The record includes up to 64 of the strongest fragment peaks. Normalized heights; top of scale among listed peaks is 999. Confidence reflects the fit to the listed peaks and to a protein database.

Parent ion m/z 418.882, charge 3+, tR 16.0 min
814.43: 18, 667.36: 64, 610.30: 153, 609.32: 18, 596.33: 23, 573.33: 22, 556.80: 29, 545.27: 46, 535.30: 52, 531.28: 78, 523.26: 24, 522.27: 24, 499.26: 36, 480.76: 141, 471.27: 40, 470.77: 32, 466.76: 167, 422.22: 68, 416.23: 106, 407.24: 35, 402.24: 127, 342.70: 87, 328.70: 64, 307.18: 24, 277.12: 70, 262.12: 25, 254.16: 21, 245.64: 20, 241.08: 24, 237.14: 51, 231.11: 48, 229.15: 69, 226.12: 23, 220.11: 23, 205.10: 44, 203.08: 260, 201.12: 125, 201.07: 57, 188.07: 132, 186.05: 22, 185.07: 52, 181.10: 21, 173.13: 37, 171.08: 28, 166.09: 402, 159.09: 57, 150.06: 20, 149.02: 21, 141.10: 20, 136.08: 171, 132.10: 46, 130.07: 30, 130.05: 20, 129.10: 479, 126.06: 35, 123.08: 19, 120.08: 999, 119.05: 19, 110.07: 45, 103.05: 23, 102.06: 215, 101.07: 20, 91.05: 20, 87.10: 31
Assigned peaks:
  166.09 y1 +F
  307.18 b5^2
  342.70 b6^2 +A
  416.23 b7^2 +F
  480.76 b8^2 +E
  545.27 b9^2 +E
  277.12 y2-H2O
  596.33 b5-NH3
  667.36 b6-NH3
  814.43 b7-NH3
  101.07 imm. Q
  102.06 imm. E
  120.08 imm. F
Best match: RRQTAAFEEF (prob. 99%)
Mods: none
Monoisotopic mass: 1253.6153 Da
Cleavages seen: 5 of 9
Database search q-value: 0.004
From protein: Putative dCTP deaminase (NITMOv2_3786, A0A0K2GHR9)
Protein positions: 208-217
Precursor neutral mass: 1253.624 Da
Peptide ends: one end was not made by the enzyme
Stretches of unproven order: R1-A5

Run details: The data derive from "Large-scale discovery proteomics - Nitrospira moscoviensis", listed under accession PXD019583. The sample analysed here came from Nitrospira moscoviensis. Sample conditions: strain: M-1; genome: NZ_CP011801.1; material: cells; medium: NOB mineral salts medium with nitrite; setting: membrane bioreactor, steady state; extract: membrane protein fraction (DDM solubilised). Cleaved with chymotrypsin. Instrument | Q Exactive.